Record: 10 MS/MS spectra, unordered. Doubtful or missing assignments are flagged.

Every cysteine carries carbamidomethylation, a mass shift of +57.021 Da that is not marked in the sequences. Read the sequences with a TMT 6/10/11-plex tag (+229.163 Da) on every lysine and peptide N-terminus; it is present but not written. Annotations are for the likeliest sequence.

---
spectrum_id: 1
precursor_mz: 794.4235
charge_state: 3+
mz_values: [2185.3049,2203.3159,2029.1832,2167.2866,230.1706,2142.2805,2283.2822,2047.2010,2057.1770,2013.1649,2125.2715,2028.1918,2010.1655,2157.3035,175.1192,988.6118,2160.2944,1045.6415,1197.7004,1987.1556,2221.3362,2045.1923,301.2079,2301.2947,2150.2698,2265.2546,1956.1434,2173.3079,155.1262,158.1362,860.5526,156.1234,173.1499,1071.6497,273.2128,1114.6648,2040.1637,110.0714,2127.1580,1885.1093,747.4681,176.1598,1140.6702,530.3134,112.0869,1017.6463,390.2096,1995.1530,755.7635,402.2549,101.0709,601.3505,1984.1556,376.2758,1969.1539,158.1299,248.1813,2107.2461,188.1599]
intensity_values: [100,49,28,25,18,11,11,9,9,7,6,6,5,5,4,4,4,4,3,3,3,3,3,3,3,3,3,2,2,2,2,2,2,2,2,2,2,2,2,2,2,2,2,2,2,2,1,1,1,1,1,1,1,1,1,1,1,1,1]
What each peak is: y1 175.1192, y3 390.2096, y4 747.4681, y5 860.5526, y6 988.6118, b1 301.2079, b2 402.2549, b3 530.3134, b4 601.3505, b6 1045.6415, y7-H3PO4 1071.6497, b7-H3PO4 1114.6648, a1 273.2128, a6 1017.6463, Q immonium 101.0709, R-NH3 immonium 112.0869, tag ion 230.1706
Top candidate: ATQASKS[Phospho]T[Phospho]QLKTNR - 0.85 or ATQAS[Phospho]KST[Phospho]QLKTNR - 0.05
The peaks do not settle the modification site.

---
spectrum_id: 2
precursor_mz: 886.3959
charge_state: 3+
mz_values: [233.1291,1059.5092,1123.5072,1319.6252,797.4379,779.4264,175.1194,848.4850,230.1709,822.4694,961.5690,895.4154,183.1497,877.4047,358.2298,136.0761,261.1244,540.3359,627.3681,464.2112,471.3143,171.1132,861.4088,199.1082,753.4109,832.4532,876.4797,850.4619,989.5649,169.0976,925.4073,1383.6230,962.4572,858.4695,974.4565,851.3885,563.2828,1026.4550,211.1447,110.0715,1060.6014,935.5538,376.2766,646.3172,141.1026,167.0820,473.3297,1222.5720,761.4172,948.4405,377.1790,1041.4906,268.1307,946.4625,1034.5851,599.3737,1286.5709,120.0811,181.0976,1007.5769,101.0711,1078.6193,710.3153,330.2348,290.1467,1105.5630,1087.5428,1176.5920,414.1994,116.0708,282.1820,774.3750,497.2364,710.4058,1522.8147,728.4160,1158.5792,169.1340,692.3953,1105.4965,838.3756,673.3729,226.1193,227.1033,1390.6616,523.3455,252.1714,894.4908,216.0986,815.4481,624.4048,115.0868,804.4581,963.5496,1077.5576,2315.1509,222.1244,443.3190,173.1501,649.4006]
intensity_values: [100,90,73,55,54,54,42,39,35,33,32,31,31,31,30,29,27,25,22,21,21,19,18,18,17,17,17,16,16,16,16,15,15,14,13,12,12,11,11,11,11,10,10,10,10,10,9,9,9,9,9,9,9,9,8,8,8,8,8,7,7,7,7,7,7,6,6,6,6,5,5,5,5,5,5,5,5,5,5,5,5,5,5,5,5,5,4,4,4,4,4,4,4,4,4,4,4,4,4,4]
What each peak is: y1 175.1194, y2 290.1467, y3 377.1790, y4 464.2112, y5 563.2828, y6 710.3153, y7 838.3756, y8 925.4073, y9 1026.4550, y10 1123.5072, y11 1286.5709, y12 1383.6230, b1 358.2298, b2 471.3143, y6-CH4SO 646.3172, y7-CH4SO 774.3750, y8-CH4SO 861.4088, y9-CH4SO 962.4572, y10-CH4SO 1059.5092, y10-H2O 1105.4965, y11-CH4SO 1222.5720, y12-CH4SO 1319.6252, y13-CH4SO 1390.6616, b3-H3PO4 540.3359, b4-H3PO4 627.3681, b5-H3PO4 728.4160, b6-H3PO4 895.4154, b9-H3PO4 1176.5920, a1 330.2348, a2 443.3190, internal-PLA 282.1820, internal-PTSQ 414.1994, Q immonium 101.0711, Y immonium 136.0761, tag ion 230.1709
Top candidate: QLS[Phospho]STS[Phospho]PLAPYPTSQM[Oxidation]VSSDR - 0.75 or QLSS[Phospho]TS[Phospho]PLAPYPTSQM[Oxidation]VSSDR - 0.15 or QLSST[Phospho]S[Phospho]PLAPYPTSQM[Oxidation]VSSDR - 0.05
The peaks do not settle the modification site.

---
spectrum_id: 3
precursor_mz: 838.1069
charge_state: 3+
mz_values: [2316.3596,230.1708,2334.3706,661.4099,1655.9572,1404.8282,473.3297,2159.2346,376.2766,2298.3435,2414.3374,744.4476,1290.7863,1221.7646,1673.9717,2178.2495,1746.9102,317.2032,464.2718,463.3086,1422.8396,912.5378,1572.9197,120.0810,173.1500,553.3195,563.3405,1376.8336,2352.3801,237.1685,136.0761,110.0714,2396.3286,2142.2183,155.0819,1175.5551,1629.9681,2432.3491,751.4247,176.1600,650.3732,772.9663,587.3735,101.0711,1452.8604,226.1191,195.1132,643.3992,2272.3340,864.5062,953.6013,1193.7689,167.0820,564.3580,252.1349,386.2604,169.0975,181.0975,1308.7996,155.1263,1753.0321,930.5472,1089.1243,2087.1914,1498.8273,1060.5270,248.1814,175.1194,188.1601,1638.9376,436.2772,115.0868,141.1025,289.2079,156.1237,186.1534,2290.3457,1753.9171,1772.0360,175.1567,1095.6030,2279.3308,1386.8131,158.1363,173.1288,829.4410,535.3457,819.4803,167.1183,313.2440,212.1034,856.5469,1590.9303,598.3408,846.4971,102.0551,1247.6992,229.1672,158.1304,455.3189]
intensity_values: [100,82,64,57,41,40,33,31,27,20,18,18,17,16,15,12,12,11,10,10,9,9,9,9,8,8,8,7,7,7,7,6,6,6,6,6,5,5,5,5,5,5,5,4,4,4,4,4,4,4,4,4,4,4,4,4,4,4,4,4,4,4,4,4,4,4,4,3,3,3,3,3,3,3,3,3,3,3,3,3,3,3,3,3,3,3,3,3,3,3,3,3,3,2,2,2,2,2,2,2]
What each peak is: y1 376.2766, y2 463.3086, y3 564.3580, y4 661.4099, b1 317.2032, b2 464.2718, b3 563.3405, b4 650.3732, b5 751.4247, b6 864.5062, b7 1221.7646, y4-H2O 643.3992, y5-H3PO4 744.4476, y7-H3PO4 912.5378, b6-H2O 846.4971, b8-H3PO4 1290.7863, b9-H3PO4 1404.8282, b11-H3PO4 1572.9197, a1 289.2079, a2 436.2772, a3 535.3457, a7 1193.7689, F immonium 120.0810, tag ion 230.1708
Top candidate: SFVSTLKS[Phospho]NPAT[Phospho]PTSK - 0.99

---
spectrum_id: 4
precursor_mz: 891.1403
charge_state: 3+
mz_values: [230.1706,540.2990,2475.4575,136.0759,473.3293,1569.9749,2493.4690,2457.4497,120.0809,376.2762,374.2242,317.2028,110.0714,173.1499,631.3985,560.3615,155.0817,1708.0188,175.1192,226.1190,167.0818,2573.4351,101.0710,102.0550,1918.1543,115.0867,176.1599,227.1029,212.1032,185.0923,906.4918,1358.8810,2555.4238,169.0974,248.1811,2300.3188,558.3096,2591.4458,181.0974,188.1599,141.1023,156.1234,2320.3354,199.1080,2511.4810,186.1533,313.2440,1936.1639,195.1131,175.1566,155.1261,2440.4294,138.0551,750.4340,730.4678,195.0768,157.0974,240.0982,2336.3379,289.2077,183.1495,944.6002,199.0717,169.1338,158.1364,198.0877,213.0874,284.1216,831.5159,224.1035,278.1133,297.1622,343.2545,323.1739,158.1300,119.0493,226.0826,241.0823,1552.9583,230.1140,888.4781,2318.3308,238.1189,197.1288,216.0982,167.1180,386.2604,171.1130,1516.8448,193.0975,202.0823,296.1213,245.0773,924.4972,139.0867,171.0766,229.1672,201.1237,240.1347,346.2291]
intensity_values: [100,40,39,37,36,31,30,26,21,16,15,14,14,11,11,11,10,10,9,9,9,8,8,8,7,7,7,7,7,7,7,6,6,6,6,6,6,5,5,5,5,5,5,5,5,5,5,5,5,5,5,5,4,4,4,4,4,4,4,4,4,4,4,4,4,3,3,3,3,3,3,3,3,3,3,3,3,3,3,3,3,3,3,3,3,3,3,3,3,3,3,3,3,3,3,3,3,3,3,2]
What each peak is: y1 376.2762, y2 473.3293, y3 560.3615, y4 631.3985, y5 730.4678, y6 831.5159, y7 944.6002, y9 1358.8810, y11 1569.9749, b1 317.2028, b2 374.2242, y11-NH3 1552.9583, y15-H3PO4 1936.1639, b4-H3PO4 540.2990, b6-H3PO4 750.4340, a1 289.2077, a2 346.2291, tag ion 230.1706
Top candidate: SGPS[Phospho]PLSS[Phospho]PNGKLTVASPK - 0.65 or SGPSPLS[Phospho]S[Phospho]PNGKLTVASPK - 0.15 or SGPS[Phospho]PLS[Phospho]SPNGKLTVASPK - 0.15
The peaks do not settle the modification site.

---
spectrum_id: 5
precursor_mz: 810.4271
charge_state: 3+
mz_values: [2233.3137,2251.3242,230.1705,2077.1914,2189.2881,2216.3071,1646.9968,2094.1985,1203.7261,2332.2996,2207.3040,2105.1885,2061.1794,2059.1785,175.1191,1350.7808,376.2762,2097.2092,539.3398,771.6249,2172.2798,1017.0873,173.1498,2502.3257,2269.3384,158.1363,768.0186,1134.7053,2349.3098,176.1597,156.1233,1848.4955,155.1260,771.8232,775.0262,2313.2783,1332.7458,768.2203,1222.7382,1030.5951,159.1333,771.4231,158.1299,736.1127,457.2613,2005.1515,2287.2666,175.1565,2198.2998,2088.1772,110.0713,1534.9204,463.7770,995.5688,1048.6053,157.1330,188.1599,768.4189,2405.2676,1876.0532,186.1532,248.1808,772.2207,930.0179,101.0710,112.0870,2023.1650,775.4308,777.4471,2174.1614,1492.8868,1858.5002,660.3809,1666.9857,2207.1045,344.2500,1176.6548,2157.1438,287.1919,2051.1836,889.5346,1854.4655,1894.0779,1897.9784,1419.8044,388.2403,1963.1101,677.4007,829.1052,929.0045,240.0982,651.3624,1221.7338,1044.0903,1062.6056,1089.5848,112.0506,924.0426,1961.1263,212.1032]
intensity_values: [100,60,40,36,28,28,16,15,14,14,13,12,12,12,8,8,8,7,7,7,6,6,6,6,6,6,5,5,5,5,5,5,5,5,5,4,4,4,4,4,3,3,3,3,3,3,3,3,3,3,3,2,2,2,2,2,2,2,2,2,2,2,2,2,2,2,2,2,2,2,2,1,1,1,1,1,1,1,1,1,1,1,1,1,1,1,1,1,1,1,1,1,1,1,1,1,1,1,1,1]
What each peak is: y1 376.2762, y2 539.3398, y4 777.4471, y5 1134.7053, b1 287.1919, b2 388.2403, y6-H3PO4 1203.7261, y8-H3PO4 1419.8044, b3-H3PO4 457.2613, b6-H3PO4 1030.5951, H immonium 110.0713, tag ion 230.1705
Top candidate: GTS[Phospho]KTDS[Phospho]KTHYK - 0.80 or something unlisted - 0.20

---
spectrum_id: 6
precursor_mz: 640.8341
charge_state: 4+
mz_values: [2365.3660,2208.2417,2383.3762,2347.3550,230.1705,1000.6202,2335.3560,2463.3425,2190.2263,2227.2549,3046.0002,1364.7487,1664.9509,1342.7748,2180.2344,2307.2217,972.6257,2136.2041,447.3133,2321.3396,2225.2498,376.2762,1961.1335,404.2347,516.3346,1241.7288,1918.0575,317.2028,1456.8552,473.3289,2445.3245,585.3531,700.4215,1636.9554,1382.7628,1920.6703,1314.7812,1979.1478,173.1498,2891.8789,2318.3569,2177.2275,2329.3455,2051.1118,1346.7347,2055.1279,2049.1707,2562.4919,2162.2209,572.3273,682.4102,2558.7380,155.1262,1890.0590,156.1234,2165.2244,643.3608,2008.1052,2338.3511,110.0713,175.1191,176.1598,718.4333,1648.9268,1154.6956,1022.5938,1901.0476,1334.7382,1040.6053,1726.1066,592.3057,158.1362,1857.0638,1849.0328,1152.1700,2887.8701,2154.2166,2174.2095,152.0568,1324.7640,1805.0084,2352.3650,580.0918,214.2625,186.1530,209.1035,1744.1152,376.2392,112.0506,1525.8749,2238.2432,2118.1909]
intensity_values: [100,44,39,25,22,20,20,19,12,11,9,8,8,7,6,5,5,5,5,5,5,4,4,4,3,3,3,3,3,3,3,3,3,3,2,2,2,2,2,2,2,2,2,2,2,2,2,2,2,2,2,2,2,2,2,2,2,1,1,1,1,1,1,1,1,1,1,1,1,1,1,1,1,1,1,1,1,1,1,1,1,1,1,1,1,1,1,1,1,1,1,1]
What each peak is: y1 376.2762, y2 447.3133, b1 317.2028, b2 404.2347, b4 572.3273, b5 643.3608, b6 1000.6202, b8 1154.6956, b9 1241.7288, y3-H3PO4 516.3346, y5-H3PO4 700.4215, y8-H3PO4 1040.6053, b10-H3PO4 1324.7640, b13-H3PO4 1664.9509, b15-H3PO4 1849.0328, a2 376.2392, a6 972.6257, tag ion 230.1705
Top candidate: SSPAAKPGST[Phospho]PSRPSS[Phospho]AK - 0.40 or SSPAAKPGST[Phospho]PS[Phospho]RPSSAK - 0.20 or SSPAAKPGSTPS[Phospho]RPSS[Phospho]AK - 0.15 or SSPAAKPGST[Phospho]PSRPS[Phospho]SAK - 0.10 or something unlisted - 0.15
The peaks do not settle the modification site.

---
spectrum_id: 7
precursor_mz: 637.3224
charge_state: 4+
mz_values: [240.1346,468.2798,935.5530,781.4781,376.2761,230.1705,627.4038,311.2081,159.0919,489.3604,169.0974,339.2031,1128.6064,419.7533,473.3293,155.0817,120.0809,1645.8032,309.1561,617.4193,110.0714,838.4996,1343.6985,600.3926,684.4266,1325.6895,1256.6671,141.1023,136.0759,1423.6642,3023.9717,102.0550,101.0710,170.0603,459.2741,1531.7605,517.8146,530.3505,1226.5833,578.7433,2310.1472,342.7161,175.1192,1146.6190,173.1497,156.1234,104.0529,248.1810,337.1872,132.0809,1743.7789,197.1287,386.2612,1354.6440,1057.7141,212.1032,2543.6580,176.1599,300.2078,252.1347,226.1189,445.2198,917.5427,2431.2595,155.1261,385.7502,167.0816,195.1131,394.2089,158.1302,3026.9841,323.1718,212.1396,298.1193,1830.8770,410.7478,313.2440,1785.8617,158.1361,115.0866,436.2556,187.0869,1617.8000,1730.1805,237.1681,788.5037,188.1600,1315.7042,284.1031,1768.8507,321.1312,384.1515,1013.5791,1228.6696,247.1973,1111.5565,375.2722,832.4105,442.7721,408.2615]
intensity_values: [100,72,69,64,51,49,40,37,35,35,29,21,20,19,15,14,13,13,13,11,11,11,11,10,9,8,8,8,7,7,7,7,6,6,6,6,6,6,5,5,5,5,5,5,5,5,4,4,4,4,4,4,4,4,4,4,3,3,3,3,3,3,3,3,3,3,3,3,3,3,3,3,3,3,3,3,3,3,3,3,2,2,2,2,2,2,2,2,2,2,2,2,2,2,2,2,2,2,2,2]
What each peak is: y1 376.2761, y2 489.3604, y3 617.4193, y5 917.5427, y5++ 459.2741, b5 1111.5565, b6 1226.5833, b7 1354.6440, b11 1743.7789, y3-NH3 600.3926, b3-H3PO4++ 385.7502, b4-H3PO4++ 442.7721, b5-H3PO4 1013.5791, b6-H3PO4 1128.6064, b7-H3PO4 1256.6671, b8-H3PO4 1343.6985, b8-H2O 1423.6642, b10-H3PO4 1531.7605, b11-H3PO4 1645.8032, Q immonium 101.0710, E immonium 102.0550, M immonium 104.0529, W immonium 159.0919, tag ion 230.1705
Top candidate: NKS[Phospho]NEDQSMGNWQIK - 0.99

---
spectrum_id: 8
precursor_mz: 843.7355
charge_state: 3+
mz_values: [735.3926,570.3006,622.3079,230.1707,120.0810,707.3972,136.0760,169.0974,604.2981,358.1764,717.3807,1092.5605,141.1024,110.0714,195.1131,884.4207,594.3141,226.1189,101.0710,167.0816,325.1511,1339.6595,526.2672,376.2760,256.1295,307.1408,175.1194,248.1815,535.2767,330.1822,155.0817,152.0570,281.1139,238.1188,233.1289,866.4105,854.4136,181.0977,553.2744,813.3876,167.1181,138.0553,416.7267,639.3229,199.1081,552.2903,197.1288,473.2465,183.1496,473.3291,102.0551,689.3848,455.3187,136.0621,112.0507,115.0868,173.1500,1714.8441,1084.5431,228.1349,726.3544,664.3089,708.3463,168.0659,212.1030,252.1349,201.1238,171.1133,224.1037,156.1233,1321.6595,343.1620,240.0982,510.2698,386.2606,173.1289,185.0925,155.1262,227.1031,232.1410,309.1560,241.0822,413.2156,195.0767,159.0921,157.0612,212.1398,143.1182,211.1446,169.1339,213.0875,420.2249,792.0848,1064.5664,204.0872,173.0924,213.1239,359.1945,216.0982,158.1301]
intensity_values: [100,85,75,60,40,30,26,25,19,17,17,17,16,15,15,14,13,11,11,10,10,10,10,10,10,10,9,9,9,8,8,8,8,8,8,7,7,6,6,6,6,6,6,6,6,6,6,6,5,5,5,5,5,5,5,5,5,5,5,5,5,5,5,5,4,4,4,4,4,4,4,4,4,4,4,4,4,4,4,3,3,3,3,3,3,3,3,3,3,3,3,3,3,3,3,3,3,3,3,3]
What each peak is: y1 175.1194, y2 232.1410, y5 473.2465, y6 570.3006, b3 535.2767, b4 622.3079, b5 735.3926, b8 1092.5605, y6-H2O 552.2903, y6-NH3 553.2744, y7-H3PO4 639.3229, y8-H3PO4 726.3544, y9-H3PO4 813.3876, y10-H3PO4 884.4207, y12-H3PO4 1084.5431, y15-H3PO4 1339.6595, b4-H2O 604.2981, b5-H2O 717.3807, a4 594.3141, a5 707.3972, a8 1064.5664, internal-PA-CO 141.1024, internal-PG 155.0817, internal-PP-CO 167.1181, internal-PA 169.0974, internal-SI-CO 173.1289, internal-IP-CO 183.1496, internal-PP 195.1131, internal-SI 201.1238, internal-IP 211.1446, internal-PAS-H2O 238.1188, internal-PPG 252.1349, internal-PAS 256.1295, internal-PASS 343.1620, internal-PPY 358.1764, internal-ASSL 359.1945, internal-PPYPA 526.2672, Y immonium 136.0760, tag ion 230.1707
Top candidate: SMSSIPPYPASSLASSS[Phospho]PPGSGR - 0.90 or SMSSIPPYPASSLASS[Phospho]SPPGSGR - 0.05
The peaks do not settle the modification site.

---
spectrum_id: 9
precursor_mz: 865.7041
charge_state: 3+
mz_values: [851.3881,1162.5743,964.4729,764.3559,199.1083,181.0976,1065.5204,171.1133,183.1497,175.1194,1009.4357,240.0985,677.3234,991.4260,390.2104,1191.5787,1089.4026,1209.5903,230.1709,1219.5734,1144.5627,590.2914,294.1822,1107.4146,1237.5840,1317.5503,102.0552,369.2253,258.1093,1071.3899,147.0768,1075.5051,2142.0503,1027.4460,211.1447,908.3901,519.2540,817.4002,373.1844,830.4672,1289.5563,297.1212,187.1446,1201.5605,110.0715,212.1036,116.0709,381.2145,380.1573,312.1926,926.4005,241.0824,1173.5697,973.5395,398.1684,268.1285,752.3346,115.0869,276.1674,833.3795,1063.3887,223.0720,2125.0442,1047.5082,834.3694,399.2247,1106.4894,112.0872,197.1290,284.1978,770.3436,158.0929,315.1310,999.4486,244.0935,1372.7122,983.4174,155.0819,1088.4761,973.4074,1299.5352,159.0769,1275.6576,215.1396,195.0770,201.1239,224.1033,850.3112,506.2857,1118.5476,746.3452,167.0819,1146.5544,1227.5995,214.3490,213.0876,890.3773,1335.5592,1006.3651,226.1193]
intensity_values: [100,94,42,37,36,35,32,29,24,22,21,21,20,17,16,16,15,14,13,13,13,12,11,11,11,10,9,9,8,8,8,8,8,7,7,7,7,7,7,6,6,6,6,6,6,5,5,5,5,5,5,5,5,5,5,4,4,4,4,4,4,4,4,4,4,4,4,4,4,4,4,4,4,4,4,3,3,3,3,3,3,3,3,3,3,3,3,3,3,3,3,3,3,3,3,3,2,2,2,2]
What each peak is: no assignments
Top candidate: unknown

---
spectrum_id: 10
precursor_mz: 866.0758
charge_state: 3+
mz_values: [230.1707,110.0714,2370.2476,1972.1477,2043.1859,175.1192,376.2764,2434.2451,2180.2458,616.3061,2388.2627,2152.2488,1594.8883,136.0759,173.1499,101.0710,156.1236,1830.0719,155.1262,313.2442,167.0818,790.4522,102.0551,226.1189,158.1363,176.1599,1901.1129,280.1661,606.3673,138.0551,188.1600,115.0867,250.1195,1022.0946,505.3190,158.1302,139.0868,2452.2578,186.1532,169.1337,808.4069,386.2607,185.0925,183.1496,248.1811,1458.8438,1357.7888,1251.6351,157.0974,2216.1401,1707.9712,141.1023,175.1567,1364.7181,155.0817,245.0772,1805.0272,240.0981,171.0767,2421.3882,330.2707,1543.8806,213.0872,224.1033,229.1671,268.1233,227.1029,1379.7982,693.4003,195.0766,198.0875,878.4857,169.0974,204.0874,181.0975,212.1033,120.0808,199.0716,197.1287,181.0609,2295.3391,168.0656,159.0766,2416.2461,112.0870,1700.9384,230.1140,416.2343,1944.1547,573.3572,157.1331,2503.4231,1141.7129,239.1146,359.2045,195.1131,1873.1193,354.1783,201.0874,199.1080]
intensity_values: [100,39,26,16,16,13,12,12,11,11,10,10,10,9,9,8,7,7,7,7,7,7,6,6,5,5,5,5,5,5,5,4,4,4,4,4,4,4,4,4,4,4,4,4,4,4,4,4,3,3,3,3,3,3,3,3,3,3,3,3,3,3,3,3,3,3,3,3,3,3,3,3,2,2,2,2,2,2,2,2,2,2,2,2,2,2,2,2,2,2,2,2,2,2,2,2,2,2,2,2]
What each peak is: no assignments
Top candidate: unassigned

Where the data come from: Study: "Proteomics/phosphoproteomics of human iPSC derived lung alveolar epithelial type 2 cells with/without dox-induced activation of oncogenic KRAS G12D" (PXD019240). Sample species: Homo sapiens. Proteins were cut into peptides with trypsin. Measurements were performed with Q Exactive HF-X as the instrument. Fragments with a clear isotope pattern were recalculated as singly charged ions.